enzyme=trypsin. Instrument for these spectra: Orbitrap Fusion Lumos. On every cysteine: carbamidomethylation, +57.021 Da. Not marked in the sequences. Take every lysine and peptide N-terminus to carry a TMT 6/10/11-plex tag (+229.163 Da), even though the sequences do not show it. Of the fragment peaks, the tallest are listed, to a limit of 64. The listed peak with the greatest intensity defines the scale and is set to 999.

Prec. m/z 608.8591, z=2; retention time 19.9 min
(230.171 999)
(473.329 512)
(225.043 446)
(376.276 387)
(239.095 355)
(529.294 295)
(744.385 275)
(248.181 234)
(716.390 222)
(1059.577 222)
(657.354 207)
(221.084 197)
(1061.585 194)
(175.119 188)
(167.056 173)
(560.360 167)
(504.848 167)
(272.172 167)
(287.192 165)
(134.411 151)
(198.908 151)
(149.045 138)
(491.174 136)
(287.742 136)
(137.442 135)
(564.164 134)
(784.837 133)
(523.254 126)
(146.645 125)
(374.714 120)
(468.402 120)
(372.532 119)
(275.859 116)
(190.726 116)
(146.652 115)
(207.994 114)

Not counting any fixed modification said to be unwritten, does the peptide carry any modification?
No reportable modification.

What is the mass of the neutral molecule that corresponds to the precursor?
1215.704 Da [(m/z − 1.00728) × 2].

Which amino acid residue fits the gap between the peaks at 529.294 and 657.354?
Gap: 128.060 | Match: glutamine (Q) | Residue mass: 128.059

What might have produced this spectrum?
GNQQSPK
Reliability: firm
Competing matches: none in contention

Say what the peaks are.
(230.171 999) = whole tag
(473.329 512) = y2
(225.043 446) = ?
(376.276 387) = y1
(239.095 355) = ?
(529.294 295) = b3
(744.385 275) = b5
(248.181 234) = ?
(716.390 222) = a5
(1059.577 222) = ?
(657.354 207) = b4
(221.084 197) = ?
(1061.585 194) = ?
(175.119 188) = ?
(167.056 173) = ?
(560.360 167) = y3
(504.848 167) = ?
(272.172 167) = ?
(287.192 165) = b1
(134.411 151) = ?
(198.908 151) = ?
(149.045 138) = ?
(491.174 136) = ?
(287.742 136) = ?
(137.442 135) = ?
(564.164 134) = ?
(784.837 133) = ?
(523.254 126) = ?
(146.645 125) = ?
(374.714 120) = ?
(468.402 120) = ?
(372.532 119) = ?
(275.859 116) = ?
(190.726 116) = ?
(146.652 115) = ?
(207.994 114) = ?